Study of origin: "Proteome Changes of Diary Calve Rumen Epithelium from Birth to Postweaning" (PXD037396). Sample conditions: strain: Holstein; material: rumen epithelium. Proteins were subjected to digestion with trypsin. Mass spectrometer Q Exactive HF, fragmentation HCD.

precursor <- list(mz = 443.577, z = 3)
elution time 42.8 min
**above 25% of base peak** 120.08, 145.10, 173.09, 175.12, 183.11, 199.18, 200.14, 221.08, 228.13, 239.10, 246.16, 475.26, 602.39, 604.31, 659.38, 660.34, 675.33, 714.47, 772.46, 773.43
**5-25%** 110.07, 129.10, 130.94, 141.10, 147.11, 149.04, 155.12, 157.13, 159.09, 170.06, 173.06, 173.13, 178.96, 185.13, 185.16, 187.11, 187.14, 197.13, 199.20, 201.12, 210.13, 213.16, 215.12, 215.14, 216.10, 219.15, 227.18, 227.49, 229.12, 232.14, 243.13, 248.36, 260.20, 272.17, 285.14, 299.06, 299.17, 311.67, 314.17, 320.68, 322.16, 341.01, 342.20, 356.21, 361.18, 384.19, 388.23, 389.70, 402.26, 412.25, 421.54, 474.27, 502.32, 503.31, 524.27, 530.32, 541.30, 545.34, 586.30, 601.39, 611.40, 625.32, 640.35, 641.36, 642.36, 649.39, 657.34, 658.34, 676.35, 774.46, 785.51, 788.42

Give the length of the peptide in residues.
12 residues.

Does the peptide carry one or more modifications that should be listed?
The answer is no.

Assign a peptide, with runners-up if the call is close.
NLALELAESNVR
Estimated confidence: very strong

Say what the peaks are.
475.26: y4, 604.31: y5, 200.14: a2, 175.12: y1, 675.33: y6, 228.13: b2, 299.17: b3, 586.30: y5-H2O, 314.17: ALE internal, 524.27: b5-NH3, 412.25: b4, 541.30: b5, 388.23: y3, 210.13: b2-H2O, 788.42: y7, 657.34: y6-H2O, 356.21: LEL internal

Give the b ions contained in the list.
b2, b3, b4 and b5.

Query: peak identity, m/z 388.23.
That's y3 at m/z 388.23, in other words the last 3 residues (NVR), charge 1+.